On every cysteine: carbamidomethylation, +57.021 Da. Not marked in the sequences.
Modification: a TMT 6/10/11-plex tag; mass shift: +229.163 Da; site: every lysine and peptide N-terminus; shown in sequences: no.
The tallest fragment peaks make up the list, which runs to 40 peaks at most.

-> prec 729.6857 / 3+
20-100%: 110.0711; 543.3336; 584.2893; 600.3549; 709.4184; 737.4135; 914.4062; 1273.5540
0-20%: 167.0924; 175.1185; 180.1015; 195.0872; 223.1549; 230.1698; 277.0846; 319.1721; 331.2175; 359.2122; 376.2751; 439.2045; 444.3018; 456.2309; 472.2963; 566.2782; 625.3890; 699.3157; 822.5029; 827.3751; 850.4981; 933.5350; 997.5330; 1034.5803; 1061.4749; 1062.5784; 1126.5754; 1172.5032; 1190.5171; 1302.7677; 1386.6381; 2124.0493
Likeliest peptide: EIAGHIM(+15.99)EFSQDQHGSR
Est. probability: 99%
Also possible: n/a
Modifications: oxidation on M7 | Molecular formula: C89[13C]4H144N27[15N]O31S | Monoisotopic mass: 2186.0378 Da | Error: -1.1 ppm | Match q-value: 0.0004 | Protein match: Pumilio homolog 1 (Pum1, Q80U78)
Assignments:
* 175.1185 = y(1) +R
* 319.1721 = y(3) +GS
* 456.2309 = y(4) +H
* 584.2893 = y(5) +Q
* 699.3157 = y(6) +D
* 827.3751 = y(7) +Q
* 914.4062 = y(8) +S
* 1061.4749 = y(9) +F
* 1190.5171 = y(10) +E
* 359.2122 = b(1) +E
* 472.2963 = b(2) +I
* 543.3336 = b(3) +A
* 600.3549 = b(4) +G
* 737.4135 = b(5) +H
* 850.4981 = b(6) +I
* 997.5330 = b(7) +M(+15.99)
* 1126.5754 = b(8) +E
* 439.2045 = y(4)-NH3
* 566.2782 = y(5)-H2O
* 1172.5032 = y(10)-H2O
* 1273.5540 = y(11)-CH4SO
* 1386.6381 = y(12)-CH4SO
* 933.5350 = b(7)-CH4SO
* 1062.5784 = b(8)-CH4SO
* 331.2175 = a(1)
* 444.3018 = a(2)
* 709.4184 = a(5)
* 822.5029 = a(6)
* 167.0924 = internal-GH-CO
* 195.0872 = internal-GH
* 277.0846 = internal-M(+15.99)E
* 110.0711 = imm. H
* 230.1698 = intact tag

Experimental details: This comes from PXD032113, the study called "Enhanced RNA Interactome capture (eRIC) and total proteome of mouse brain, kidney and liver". The analysed material came from Mus musculus. Experimental condition: strain: C57BL/6J; genotype: wild type. The digest was prepared with trypsin. Data acquired on Orbitrap Fusion Lumos.